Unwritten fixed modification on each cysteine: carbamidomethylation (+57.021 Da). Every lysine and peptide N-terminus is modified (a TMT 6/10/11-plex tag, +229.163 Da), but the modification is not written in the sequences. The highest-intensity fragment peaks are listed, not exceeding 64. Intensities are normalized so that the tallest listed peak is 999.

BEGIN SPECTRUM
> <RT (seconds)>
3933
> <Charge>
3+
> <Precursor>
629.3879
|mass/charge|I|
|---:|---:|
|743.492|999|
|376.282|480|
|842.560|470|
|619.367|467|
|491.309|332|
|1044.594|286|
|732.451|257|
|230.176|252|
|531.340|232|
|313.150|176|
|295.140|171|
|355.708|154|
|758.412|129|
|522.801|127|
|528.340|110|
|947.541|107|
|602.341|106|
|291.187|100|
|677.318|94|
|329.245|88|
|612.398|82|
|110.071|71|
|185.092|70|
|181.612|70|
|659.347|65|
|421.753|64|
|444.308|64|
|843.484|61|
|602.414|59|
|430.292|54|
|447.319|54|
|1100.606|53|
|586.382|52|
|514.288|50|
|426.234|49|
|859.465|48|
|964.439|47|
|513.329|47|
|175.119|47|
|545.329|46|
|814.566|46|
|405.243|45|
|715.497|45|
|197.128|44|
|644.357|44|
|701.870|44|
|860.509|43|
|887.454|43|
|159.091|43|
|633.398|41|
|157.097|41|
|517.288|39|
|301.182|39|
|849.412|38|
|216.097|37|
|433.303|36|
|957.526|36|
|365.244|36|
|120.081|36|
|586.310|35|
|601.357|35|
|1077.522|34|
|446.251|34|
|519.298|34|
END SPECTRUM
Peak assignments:
mz,ion
376.282,y1+ +K
491.309,y2+ +D
619.367,y3+ +Q
732.451,y4+ +L
860.509,y5+ +Q
947.541,y6+ +S
1044.594,y7+ +P
522.801,y7++
329.245,b1+ +V
430.292,b2+ +T
531.340,b3+ +T
743.492,b5+ +VL
842.560,b6+ +V
601.357,y3-H2O+
602.341,y3-NH3+
301.182,y3-H2O++
843.484,y5-NH3+
421.753,y5-H2O++
514.288,y7-NH3++
513.329,b3-H2O+
612.398,b4-H2O+
715.497,a5+
814.566,a6+
157.097,PS-CO internal
185.092,PS internal
197.128,VP internal
216.097,SQ internal
295.140,PSQ-H2O internal
313.150,PSQ internal
Best match: VTTVLVPSQLQDK
Probability correct: 99%
PTMs: only the fixed ones
Explained intensity: 70%
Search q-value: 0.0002
From protein: Lipopolysaccharide export system protein LptA (lptA, P0ADV3)
Order not fixed by the main ion series: V4-L5

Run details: Derived from Escherichia coli. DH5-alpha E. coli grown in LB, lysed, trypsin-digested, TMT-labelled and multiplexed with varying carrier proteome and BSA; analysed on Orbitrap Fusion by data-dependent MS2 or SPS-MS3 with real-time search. Experimental condition: strain: DH5-alpha; material: cell lysate digest; medium: LB broth. Cleavage enzyme: trypsin. Instrument = Orbitrap Fusion; fragmentation = HCD.